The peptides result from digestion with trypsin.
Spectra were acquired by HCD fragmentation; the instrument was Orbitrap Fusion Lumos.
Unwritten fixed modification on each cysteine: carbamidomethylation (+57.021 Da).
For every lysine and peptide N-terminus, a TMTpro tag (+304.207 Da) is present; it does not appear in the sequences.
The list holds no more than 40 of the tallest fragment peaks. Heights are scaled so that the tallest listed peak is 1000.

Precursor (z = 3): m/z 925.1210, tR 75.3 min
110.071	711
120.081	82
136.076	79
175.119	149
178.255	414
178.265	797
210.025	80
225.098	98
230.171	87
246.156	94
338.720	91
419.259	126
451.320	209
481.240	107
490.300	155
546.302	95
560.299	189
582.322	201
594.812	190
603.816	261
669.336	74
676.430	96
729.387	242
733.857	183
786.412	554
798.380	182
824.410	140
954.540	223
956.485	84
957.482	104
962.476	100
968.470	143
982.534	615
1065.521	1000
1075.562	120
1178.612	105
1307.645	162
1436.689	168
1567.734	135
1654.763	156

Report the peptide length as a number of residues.
The peptide has 21 residues.

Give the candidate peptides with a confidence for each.
NYFGPVHSMEELPGYEETLTR, 99%

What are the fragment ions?
110.071 = Imm-H | 120.081 = Imm-F | 136.076 = Imm-Y | 175.119 = y1 | 225.098 = int HS | 419.259 = b1 | 490.300 = y4 | 560.299 = b7^2 | 582.322 = b2 | 594.812 = b8-18^2 | 603.816 = b8^2 | 669.336 = b9^2 | 729.387 = b3 | 733.857 = b10^2 | 786.412 = b4 | 798.380 = b11^2 | 954.540 = a6 | 968.470 = y8 | 982.534 = b6 | 1065.521 = y9 | 1178.612 = y10 | 1307.645 = y11 | 1436.689 = y12 | 1567.734 = y13 | 1654.763 = y14

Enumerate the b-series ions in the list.
b1, b2, b3, b4, b6, b7, b8, b9, b10 and b11.